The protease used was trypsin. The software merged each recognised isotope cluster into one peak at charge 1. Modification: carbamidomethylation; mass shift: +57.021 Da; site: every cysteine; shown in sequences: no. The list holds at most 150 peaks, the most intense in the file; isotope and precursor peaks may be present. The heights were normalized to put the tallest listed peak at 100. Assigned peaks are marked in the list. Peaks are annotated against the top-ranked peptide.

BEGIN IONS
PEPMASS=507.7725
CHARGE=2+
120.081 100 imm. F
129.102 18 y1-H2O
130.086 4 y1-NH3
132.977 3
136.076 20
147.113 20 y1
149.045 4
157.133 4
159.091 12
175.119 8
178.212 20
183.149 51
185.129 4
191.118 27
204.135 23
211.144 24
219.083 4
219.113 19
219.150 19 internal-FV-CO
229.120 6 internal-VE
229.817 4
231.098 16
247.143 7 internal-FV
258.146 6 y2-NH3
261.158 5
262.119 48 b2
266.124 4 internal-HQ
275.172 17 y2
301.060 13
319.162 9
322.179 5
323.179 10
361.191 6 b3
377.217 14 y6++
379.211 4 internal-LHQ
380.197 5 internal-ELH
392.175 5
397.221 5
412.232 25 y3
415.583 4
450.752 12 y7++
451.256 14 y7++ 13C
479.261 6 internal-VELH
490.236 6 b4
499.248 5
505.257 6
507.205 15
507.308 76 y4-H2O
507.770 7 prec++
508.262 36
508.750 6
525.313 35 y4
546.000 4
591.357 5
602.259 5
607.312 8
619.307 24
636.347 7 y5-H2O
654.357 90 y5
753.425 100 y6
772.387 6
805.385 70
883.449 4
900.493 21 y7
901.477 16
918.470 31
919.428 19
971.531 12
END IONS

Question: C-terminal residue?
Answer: K, that is, lysine.

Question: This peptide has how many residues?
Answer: Residue count: 8.

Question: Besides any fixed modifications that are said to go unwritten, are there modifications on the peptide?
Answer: Yes, it bears carbamylation on the N-terminus.

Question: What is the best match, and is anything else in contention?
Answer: [Carbamyl]-AFVELHQK (0.85)

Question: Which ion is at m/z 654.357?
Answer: The annotation at m/z 654.357 is y5, which stands for the last 5 residues (ELHQK), charge 1+.

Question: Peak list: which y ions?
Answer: y1, y2, y3, y4, y5, y6 and y7.